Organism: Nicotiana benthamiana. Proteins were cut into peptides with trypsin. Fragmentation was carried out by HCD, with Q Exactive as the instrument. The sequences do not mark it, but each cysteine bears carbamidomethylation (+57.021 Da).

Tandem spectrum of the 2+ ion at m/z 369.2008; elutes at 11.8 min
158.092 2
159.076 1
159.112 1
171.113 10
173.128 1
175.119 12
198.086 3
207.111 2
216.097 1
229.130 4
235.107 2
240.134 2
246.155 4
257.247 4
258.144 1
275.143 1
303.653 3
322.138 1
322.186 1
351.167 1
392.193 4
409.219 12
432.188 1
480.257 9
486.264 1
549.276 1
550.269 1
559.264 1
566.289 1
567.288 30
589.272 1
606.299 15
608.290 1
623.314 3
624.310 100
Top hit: IGSAYAR - 99%
Monoisotopic mass: 736.3868 Da; Error: +0.4 ppm; Matched intensity: 92%; Bonds covered: 6 of 6; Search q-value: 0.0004; Neutral mass: 736.387 Da
Identified fragments:
y6	624.310
y5	567.288
y6-H2O	606.299
y1	175.119
y3	409.219
b2	171.113
y4	480.257
y2-NH3	229.130
y3-NH3	392.193
y2	246.155
y6-H2O²⁺	303.653
internal GSA-H2O	198.086
internal AY	235.107
y1-NH3	158.092
internal AY-CO	207.111
b3-H2O	240.134
internal SA	159.076
internal SAY	322.138
b3	258.144
y5-H2O²⁺	275.143
internal GSA	216.097
y5-H2O	549.276